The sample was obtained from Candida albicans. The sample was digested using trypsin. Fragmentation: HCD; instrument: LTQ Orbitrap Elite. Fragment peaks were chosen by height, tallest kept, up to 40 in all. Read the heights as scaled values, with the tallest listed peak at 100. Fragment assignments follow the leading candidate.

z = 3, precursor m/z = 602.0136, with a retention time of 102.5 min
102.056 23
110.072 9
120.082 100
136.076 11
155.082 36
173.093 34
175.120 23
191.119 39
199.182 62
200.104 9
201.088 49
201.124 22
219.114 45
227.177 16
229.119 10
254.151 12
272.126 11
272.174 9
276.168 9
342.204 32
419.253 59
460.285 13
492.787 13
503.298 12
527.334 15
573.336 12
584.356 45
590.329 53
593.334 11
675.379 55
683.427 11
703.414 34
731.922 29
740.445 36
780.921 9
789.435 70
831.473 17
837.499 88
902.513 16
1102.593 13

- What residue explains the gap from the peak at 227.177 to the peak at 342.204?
  The match is aspartate (D): gap 115.027, residue mass 115.027.

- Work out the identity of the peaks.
  175.120 = y1+; 272.174 = y2+; 460.285 = y7++; 573.336 = y9++; 675.379 = y11++; 731.922 = y12++; 789.435 = y13++; 227.177 = b2+; 342.204 = b3+; 593.334 = y10-NH3++; 780.921 = y13-NH3++; 199.182 = a2+; 155.082 = internal-GP; 201.124 = internal-ID-CO; 229.119 = internal-ID; 102.056 = immonium E; 110.072 = immonium H; 120.082 = immonium F

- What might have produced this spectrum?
  - LIDIFGPEHIQLRPR	99%
Probably co-isolated: AFFPGVGPALAR, 2+, precursor 601.84. Ions: 219.114 = b2+; 527.334 = y5+; 584.356 = y6+; 683.427 = y7+; 740.445 = y8+; 837.499 = y9+